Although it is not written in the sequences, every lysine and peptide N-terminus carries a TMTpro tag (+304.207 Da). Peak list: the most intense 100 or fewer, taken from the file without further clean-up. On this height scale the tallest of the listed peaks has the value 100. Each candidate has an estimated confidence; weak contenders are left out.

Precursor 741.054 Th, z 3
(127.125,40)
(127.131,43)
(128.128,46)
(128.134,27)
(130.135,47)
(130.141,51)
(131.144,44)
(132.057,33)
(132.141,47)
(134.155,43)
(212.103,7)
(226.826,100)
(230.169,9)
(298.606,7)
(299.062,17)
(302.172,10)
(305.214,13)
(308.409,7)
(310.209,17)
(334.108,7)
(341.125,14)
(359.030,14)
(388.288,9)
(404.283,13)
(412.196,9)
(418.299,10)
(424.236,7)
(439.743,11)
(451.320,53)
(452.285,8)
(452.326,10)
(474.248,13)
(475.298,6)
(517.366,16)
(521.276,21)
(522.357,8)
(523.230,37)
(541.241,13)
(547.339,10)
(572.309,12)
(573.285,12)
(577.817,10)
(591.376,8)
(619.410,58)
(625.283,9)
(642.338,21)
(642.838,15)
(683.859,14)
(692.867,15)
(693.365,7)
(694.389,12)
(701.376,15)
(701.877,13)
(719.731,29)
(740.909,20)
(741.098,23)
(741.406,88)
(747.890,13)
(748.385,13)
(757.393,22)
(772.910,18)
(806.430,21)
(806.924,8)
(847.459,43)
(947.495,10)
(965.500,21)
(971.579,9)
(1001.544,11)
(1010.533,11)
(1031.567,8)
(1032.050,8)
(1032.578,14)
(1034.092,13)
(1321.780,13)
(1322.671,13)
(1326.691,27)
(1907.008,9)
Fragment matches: 127.125 (tag reporter), 127.131 (tag reporter), 128.128 (tag reporter), 128.134 (tag reporter), 130.135 (tag reporter), 130.141 (tag reporter), 131.144 (tag reporter), 132.141 (tag reporter), 134.155 (tag reporter), 305.214 (cleaved tag), 310.209 (y3++), 334.108 (int(ADM[Oxidation])), 418.299 (b1), 451.320 (y1), 452.326 (y1 isotope), 522.357 (y2), 547.339 (b2), 619.410 (y3), 847.459 (b4), 1010.533 (b5), 1322.671 (b9-H2O)
Candidate peptides:
  IEWNYSTAADM[Oxidation]PAK 99%
Explained intensity: 40%
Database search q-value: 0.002
Protein match: Cytochrome c domain-containing protein (Bd2529, Q6MK81)
Measured neutral mass: 2220.140 Da

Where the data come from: Material from Bdellovibrio bacteriovorus HD100 was analysed. Sample details: strain: HD100 and K-12 MG1655; material: cell pellet; genotype: wild type; medium: Ca/HEPES buffer. Protease used: trypsin. Acquired on Orbitrap Fusion Lumos.